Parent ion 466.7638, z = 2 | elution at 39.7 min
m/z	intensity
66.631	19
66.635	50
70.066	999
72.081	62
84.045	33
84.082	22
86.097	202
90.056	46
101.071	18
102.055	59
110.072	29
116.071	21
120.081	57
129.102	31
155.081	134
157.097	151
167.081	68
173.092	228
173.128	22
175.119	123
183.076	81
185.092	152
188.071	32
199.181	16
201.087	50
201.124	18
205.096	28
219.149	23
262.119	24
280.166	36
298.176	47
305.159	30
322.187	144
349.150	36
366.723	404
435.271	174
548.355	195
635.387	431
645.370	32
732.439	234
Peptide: EAPSLLFR (confidence 99%)
Elemental formula: C43H69N11O12
Theoretical neutral mass: 931.5127 Da
Precursor mass error: +0.4 ppm
Cleavages seen: 6 of 7
Source protein: Tetratricopeptide repeat protein (MXAN_4870, Q1D2U5)
Organism: Myxococcus xanthus
Order not shown by the fragments: E1-A2
Fragment ions:
66.631	19	none
66.635	50	none
70.066	999	imm. P
72.081	62	none
84.045	33	imm. E-H2O
84.082	22	none
86.097	202	imm. L/I
90.056	46	none
101.071	18	none
102.055	59	a1
110.072	29	none
116.071	21	none
120.081	57	imm. F
129.102	31	none
155.081	134	none
157.097	151	PS-CO internal
167.081	68	PS-H2O internal
173.092	228	a2
173.128	22	SL-CO internal
175.119	123	y1
183.076	81	b2-H2O
185.092	152	PS internal
188.071	32	none
199.181	16	none
201.087	50	b2
201.124	18	SL internal
205.096	28	none
219.149	23	none
262.119	24	none
280.166	36	PSL-H2O internal
298.176	47	PSL internal
305.159	30	y2-NH3
322.187	144	y2
349.150	36	none
366.723	404	y6^2
435.271	174	y3
548.355	195	y4
635.387	431	y5
645.370	32	none
732.439	234	y6

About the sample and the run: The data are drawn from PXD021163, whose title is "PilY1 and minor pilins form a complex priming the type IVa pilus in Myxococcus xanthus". The sample derives from Myxococcus xanthus DK 1622. Sample details: strain: DK1622 derivative. Proteins were digested with trypsin. The peptides were measured on Q Exactive.